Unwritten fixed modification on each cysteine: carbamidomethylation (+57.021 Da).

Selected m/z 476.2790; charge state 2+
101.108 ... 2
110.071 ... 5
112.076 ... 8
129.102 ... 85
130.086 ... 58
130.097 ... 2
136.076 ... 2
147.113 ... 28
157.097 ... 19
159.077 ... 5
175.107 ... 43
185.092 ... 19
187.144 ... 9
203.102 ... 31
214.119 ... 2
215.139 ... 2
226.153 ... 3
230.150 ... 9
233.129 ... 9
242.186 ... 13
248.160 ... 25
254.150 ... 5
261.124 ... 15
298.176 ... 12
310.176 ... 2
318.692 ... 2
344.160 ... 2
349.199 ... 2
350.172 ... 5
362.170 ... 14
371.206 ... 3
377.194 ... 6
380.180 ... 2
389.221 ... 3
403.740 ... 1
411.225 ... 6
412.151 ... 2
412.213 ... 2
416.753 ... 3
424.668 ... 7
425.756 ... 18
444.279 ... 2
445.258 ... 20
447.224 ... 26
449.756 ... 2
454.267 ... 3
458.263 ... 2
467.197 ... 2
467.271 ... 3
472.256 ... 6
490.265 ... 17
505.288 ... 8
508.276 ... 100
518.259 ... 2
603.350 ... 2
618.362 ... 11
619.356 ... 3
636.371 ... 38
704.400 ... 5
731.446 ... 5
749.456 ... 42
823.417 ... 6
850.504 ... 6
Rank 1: TTLKPYTK [99%]
Modified residues: none
Calculated mass: 950.5437 Da
Error: -0.2 ppm
Intensity explained: 80%
Bond coverage: 7 of 7
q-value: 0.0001
Source protein: Uncharacterized protein (SHCRBa_184_K13_R_80, A0A059Q280)
Neutral mass: 950.543 Da
Residues the ladder does not order: none
Ions assigned: 508.276: y4, 129.102: y1-H2O, 130.086: y1-NH3, 175.107: a2, 749.456: y6, 636.371: y5, 203.102: b2, 147.113: y1, 248.160: y2, 185.092: b2-H2O, 425.756: y7²⁺, 490.265: y4-H2O, 261.124: internal-PY, 362.170: internal-PYT, 242.186: internal-LK, 298.176: b3-H2O, 618.362: y5-H2O, 187.144: internal-TL-CO, 230.150: y2-H2O, 233.129: internal-PY-CO, 411.225: y3, 850.504: y7, 704.400: b6, 731.446: y6-H2O, 389.221: internal-KPY, 226.153: internal-KP, 416.753: y7-H2O²⁺, 467.271: prec-H2O²⁺, 136.076: Y immonium, 310.176: y5-NH3²⁺, 344.160: internal-PYT-H2O, 101.108: K immonium, 444.279: b4, 215.139: internal-TL, 318.692: y5²⁺

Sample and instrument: Digestion enzyme: trypsin. MS used: Q Exactive.